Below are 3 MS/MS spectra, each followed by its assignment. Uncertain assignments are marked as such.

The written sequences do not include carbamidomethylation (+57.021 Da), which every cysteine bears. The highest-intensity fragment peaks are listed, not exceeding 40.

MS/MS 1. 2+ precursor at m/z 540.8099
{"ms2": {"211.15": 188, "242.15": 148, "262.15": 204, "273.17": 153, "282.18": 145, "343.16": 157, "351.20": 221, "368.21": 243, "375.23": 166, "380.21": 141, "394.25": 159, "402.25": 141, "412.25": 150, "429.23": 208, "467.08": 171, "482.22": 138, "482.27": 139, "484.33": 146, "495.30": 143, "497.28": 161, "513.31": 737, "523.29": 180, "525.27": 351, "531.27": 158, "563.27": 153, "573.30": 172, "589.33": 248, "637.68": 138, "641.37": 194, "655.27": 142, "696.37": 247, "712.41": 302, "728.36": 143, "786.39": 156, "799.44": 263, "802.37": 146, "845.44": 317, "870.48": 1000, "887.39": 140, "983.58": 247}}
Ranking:
- PLASAVPQAAR [confident, 99%]
Mods: none
Intensity explained: 33%
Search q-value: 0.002
Peak identities: 211.15 [b2], 282.18 [b3], 351.20 [b4-H2O], 525.27 [y5-NH3], 641.37 [y6], 712.41 [y7], 799.44 [y8], 870.48 [y9], 983.58 [y10]

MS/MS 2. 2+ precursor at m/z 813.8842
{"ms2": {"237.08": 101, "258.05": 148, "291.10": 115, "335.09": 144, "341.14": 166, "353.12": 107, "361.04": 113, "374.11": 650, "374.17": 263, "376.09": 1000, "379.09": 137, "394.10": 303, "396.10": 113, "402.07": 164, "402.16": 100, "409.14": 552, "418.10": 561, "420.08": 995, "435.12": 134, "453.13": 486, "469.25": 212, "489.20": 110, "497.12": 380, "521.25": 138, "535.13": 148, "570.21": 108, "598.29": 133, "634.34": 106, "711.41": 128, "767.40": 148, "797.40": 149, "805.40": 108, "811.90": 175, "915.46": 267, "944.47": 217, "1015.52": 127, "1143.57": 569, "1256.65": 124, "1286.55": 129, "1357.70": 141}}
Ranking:
- (+26)-EGQNDIFYITGESK [possible, 40%]
Peak identities: 341.14 [b3], 521.25 [y5], 570.21 [b5], 634.34 [y6], 797.40 [y7], 944.47 [y8]

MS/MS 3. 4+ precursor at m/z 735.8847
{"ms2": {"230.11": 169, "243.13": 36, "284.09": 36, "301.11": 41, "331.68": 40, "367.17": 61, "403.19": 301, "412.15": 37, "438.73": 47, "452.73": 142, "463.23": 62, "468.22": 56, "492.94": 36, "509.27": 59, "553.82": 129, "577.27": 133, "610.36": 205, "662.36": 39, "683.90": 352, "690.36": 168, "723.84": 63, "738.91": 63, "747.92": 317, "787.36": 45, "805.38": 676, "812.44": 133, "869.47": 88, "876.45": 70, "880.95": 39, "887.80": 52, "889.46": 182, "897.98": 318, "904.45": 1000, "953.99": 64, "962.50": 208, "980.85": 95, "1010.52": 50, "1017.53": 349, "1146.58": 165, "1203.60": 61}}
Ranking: no peptide assigned

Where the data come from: Sample species: Arabidopsis thaliana. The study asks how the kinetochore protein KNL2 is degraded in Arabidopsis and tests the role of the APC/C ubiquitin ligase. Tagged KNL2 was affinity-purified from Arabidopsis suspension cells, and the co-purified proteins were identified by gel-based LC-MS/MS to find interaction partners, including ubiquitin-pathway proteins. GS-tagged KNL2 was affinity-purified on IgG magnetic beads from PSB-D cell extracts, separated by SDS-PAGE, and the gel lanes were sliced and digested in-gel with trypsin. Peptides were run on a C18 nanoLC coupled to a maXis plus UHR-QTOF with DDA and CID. Cleaved with trypsin. The peptides were measured on maXis.